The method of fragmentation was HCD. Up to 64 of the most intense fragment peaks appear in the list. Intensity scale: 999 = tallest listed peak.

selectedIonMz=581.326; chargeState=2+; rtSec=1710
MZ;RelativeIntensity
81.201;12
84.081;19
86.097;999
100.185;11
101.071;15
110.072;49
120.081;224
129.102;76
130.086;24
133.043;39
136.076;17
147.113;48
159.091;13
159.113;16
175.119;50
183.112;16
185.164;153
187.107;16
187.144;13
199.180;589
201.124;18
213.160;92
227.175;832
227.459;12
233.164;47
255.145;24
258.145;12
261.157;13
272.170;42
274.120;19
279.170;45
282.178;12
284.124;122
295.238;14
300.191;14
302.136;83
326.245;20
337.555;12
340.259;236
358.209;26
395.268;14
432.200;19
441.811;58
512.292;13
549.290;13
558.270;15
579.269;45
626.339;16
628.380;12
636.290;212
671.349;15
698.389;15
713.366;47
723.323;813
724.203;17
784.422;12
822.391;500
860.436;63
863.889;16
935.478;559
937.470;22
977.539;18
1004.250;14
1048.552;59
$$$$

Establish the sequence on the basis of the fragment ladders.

The precursor at m/z 581.326, charge 2+, has a neutral mass of 1160.637 Da.

y ions: C-terminus first, starting mass water plus a proton (19.018):
y1 175.119: +156.101 = R
y2 272.170: +97.051 = P
y3 432.200: +160.030 = C(+57.02)
y4 579.269: +147.069 = F
y5 636.290: +57.021 = G
y6 723.323: +87.033 = S
y7 822.391: +99.068 = V
y8 935.478: +113.087 = L/I
y9 1048.552: +113.074 = L/I
Last y ion to MH+: 113.09 = L/I

b-ion series, N-terminus onward, starting at 1.007 (a proton):
b2 227.175: +226.168 = tentatively L/I + L/I
b3 340.259: +113.084 = L/I

The matched peptide reads ILLVSGFC[+57.0215]PR and has a calculated mass of 1160.638 Da. The mass differences alone cannot distinguish L from I.

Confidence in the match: 99%
Assignments: {"86.097": "immonium L/I", "120.081": "immonium F", "133.043": "immonium C(cam)", "159.113": "int VS-28", "175.119": "y1", "185.164": "int LV-28", "187.107": "int VS", "199.180": "a2", "213.160": "int LV", "227.175": "b2", "255.145": "y2-17", "272.170": "y2", "282.178": "int LVS-18", "300.191": "int LVS", "326.245": "int LLV", "340.259": "b3", "432.200": "y3", "579.269": "y4", "636.290": "y5", "723.323": "y6", "822.391": "y7", "935.478": "y8", "1048.552": "y9"}